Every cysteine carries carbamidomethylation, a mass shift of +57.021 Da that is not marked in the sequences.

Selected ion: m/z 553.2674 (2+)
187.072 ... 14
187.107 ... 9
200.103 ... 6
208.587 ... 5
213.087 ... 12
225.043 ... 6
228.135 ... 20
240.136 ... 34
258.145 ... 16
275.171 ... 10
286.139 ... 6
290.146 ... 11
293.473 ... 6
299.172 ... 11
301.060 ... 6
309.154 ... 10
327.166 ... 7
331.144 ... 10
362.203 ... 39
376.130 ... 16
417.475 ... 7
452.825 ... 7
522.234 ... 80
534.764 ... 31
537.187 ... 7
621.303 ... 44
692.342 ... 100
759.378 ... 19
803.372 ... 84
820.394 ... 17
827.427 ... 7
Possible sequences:
  ADVQAVCSQK | 0.99
Molecular formula: C44H76N14O17S
Precursor mass error: -2.8 ppm
Intensity explained: 72%
Bond coverage: 7 of 9
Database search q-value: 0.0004
Organism: Bos taurus
Order taken from the database: A1-D2, Q9-K10
Peaks accounted for: 692.342 = y6; 803.372 = y7-NH3; 522.234 = y4; 621.303 = y5; 362.203 = y3; 228.135 = int(VQ); 820.394 = y7; 258.145 = a3; 376.130 = int(CSQ); 187.072 = b2; 299.172 = int(VQA); 331.144 = int(AVC); 275.171 = y2; 286.139 = b3; 200.103 = int(QA)

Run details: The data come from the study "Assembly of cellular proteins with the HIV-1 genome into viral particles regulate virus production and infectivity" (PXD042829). Sample origin: Homo sapiens. Recorded for this sample: strain: SupT1; material: virion RNA interactome capture eluate (oligo(dT) capture of purified viral particles). The digest was prepared with trypsin. Acquisition instrument: Q Exactive. Fragment peaks have been charge-reduced to 1+ wherever their charge could be determined.